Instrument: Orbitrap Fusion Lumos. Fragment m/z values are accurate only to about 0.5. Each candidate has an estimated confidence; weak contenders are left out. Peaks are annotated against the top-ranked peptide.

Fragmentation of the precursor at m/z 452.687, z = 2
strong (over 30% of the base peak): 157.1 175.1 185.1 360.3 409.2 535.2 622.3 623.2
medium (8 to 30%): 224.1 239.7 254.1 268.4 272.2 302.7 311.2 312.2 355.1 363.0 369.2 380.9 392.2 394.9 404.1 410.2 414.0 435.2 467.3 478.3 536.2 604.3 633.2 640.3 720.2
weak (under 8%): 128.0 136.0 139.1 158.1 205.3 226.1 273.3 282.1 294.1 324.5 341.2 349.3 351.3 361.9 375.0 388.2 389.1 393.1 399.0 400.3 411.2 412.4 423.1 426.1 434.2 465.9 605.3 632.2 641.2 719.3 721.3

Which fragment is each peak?
175.1	y1
409.2	y3
633.2	y5
720.2	y6
185.1	b2
272.2	b3
294.1	y2-H2O
392.2	y3-NH3
478.3	y4-H3PO4
239.7	y4-H3PO4^2+
535.2	y5-H3PO4
268.4	y5-H3PO4^2+
622.3	y6-H3PO4
719.3	y7-H3PO4
360.3	y7-H3PO4^2+
254.1	b3-H2O
632.2	b7-H3PO4
157.1	a2
410.2	y3 isotope
536.2	y5-H3PO4 isotope
623.2	y6-H3PO4 isotope
721.3	y6 isotope

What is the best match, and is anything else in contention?
SPSGS(ph)PHR - confident, 98%

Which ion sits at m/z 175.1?
m/z 175.1 is y1: the last residue (R), charge 1+.

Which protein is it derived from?
Regulating synaptic membrane exocytosis protein 2 (Rims2, Q9EQZ7), residues 1021 to 1028; the same sequence is also encoded elsewhere (other genes: 1).

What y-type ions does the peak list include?
y1, y3, y5 and y6.

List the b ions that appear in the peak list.
b2 and b3.